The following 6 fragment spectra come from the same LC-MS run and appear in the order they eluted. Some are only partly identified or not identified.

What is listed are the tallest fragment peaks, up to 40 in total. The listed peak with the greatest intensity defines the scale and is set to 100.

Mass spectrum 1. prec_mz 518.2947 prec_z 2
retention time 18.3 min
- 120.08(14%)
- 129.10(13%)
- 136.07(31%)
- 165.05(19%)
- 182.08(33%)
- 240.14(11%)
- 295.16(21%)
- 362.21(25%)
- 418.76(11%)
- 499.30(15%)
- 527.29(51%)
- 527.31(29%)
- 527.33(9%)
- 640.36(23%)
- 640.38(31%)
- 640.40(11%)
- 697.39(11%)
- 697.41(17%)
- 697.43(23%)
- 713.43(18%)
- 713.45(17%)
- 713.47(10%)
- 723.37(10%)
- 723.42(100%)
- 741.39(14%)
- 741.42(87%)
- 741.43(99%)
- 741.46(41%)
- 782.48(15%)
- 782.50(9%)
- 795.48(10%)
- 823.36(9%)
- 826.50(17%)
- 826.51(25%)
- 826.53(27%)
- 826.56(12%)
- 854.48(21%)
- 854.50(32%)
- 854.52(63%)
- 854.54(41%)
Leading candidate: RQIEITIY
Certainty: 85%
Mods: none
Calculated mass: 1034.5760 Da
Error: -1.2 ppm
From protein: Dystonin (DST, Q03001)
Fragment matches:
182.08	y1
295.16	y2
527.29	b4
640.38	b5
741.42	b6
854.50	b7
723.42	b6-H2O
362.21	b6-H2O++
418.76	b7-H2O++
499.30	a4
713.43	a6
826.51	a7
136.07	Y immonium

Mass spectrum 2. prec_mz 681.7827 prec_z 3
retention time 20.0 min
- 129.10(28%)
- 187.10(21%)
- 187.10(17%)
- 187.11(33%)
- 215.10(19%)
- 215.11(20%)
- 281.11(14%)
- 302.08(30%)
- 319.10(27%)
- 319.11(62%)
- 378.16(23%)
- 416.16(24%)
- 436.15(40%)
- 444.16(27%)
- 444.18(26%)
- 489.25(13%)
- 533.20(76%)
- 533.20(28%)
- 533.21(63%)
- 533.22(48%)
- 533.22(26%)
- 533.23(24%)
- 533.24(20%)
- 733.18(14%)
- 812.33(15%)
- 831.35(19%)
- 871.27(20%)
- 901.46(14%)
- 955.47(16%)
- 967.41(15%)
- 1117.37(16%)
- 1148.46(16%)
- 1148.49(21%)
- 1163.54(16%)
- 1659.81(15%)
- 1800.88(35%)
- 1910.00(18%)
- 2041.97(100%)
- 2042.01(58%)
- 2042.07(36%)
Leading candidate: no confident match

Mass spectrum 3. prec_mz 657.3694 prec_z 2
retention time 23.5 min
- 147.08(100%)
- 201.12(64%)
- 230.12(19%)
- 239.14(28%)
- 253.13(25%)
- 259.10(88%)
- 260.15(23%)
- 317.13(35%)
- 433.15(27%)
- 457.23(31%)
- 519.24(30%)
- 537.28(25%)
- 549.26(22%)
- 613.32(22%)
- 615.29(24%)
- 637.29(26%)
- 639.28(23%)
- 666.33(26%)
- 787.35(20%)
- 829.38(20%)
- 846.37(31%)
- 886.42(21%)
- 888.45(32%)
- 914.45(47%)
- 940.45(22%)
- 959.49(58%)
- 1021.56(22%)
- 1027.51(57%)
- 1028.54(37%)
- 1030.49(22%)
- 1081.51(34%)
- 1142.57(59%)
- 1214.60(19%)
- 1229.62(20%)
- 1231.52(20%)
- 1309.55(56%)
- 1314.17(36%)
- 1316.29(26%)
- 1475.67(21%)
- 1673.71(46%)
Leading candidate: unassigned

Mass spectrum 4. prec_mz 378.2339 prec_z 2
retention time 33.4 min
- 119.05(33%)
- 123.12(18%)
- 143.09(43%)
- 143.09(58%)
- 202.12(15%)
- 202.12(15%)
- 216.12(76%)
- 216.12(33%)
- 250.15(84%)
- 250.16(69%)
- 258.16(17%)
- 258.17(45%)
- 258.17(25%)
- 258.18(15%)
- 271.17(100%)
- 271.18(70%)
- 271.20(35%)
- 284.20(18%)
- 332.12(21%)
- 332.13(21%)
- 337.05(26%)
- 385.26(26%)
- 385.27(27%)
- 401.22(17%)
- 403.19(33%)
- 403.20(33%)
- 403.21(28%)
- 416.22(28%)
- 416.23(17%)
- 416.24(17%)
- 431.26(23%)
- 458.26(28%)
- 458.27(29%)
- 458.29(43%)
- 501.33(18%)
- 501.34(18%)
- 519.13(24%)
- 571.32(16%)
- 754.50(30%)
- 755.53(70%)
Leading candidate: unknown

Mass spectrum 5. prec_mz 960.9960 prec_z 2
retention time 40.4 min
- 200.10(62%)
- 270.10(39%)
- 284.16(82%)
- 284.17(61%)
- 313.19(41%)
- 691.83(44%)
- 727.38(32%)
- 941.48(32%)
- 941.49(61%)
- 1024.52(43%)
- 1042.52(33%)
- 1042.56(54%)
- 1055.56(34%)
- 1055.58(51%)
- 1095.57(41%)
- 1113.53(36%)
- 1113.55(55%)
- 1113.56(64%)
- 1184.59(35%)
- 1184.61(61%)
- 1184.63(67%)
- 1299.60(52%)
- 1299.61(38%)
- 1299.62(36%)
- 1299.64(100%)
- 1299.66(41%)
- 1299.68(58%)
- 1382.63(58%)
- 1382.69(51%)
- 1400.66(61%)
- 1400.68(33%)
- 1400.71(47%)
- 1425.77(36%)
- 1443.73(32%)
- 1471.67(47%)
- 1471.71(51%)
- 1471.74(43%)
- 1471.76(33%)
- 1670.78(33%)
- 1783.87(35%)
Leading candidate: HINITDANTHRPVFQSA
Certainty: 90%
Mods: none
Calculated mass: 1919.9602 Da
Error: +9.0 ppm
From protein: Cadherin EGF LAG seven-pass G-type receptor 3 (CELSR3, Q9NYQ7)
Fragment matches:
941.49	y8
1042.52	y9
1670.78	y15
1783.87	y16
1024.52	y9-H2O

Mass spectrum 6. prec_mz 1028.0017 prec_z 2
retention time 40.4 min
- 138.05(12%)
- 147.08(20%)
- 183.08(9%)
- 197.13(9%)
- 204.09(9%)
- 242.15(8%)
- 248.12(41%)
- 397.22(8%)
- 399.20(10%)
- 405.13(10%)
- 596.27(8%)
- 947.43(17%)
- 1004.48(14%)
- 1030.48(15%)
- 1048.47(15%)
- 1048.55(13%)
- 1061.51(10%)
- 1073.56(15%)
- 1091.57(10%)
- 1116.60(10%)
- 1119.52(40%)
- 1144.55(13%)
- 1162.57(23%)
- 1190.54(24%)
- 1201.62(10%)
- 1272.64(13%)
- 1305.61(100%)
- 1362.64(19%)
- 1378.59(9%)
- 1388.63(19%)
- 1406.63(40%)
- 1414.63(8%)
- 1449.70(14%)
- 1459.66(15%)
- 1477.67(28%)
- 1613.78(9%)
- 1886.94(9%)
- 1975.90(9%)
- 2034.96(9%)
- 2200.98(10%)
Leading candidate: unassigned

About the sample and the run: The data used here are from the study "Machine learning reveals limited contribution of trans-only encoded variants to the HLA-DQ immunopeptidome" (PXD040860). The biological material was derived from Homo sapiens. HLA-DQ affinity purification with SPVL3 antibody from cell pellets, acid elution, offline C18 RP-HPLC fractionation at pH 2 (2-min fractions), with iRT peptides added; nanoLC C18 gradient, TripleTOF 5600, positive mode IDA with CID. Recorded for this sample: run type: fraction series; strain: IHW09060; material: HLA-homozygous B lymphoblastoid cells; medium: RPMI with 15% fetal bovine serum and sodium pyruvate; extract: HLA-DQ-bound peptides (SPVL3 antibody affinity eluate); fraction: RP-HPLC fraction 21. Keep in mind that nobody digested this sample with a protease before measuring it. Which instrument? TripleTOF 5600.